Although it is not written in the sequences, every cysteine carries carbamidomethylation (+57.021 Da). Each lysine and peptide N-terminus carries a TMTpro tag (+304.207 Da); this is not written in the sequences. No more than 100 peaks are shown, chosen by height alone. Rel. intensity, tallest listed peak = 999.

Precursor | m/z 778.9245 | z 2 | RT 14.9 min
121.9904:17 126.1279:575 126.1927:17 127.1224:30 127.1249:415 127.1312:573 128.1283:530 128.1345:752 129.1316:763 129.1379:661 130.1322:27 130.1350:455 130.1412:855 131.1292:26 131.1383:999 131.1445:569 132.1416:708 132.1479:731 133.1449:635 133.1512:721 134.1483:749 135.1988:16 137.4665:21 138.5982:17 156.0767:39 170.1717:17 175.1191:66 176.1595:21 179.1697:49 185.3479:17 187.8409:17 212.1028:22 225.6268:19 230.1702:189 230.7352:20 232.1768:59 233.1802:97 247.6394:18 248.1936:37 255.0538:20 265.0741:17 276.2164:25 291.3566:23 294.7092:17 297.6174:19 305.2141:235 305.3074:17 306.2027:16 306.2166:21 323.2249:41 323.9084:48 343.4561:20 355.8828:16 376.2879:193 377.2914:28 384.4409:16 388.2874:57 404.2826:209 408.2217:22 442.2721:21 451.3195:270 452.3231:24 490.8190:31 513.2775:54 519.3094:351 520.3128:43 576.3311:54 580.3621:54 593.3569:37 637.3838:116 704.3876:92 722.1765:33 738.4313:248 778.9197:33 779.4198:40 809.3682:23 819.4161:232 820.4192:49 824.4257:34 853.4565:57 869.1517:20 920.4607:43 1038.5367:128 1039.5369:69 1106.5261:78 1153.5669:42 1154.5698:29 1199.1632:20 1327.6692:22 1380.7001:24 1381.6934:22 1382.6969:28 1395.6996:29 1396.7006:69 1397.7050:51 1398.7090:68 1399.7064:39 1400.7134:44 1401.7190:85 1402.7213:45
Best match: VDGQDTGEK (prob. 0.99)
Mass error: +0.4 ppm
Intensity explained: 87%
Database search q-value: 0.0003
Precursor neutral mass: 1555.834 Da
Peak assignments: 451.3195 -> y1; 580.3621 -> y2; 637.3838 -> y3; 738.4313 -> y4; 853.4565 -> y5; 1038.5367 -> y7; 1153.5669 -> y8; 404.2826 -> b1; 519.3094 -> b2; 576.3311 -> b3; 704.3876 -> b4; 819.4161 -> b5; 920.4607 -> b6; 1106.5261 -> b8; 376.2879 -> a1; 778.9197 -> parent^2+; 305.2141 -> tag ion; 126.1279 -> reporter; 127.1224 -> reporter; 127.1249 -> reporter; 127.1312 -> reporter; 128.1283 -> reporter; 128.1345 -> reporter; 129.1316 -> reporter; 129.1379 -> reporter; 130.1322 -> reporter; 130.1350 -> reporter; 130.1412 -> reporter; 131.1383 -> reporter; 131.1445 -> reporter; 132.1416 -> reporter; 132.1479 -> reporter; 133.1449 -> reporter; 133.1512 -> reporter; 134.1483 -> reporter; 306.2166 -> tag ion M+1; 377.2914 -> a1 M+1; 452.3231 -> y1 M+1; 520.3128 -> b2 M+1; 779.4198 -> parent^2+ M+1; 820.4192 -> b5 M+1; 1039.5369 -> y7 M+1; 1154.5698 -> y8 M+1

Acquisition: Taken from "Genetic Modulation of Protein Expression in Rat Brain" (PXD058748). The sample was sourced from Rattus norvegicus. Sample conditions: material: whole brain. Digestion protease: trypsin. Fragmentation: HCD; instrument: Orbitrap Fusion.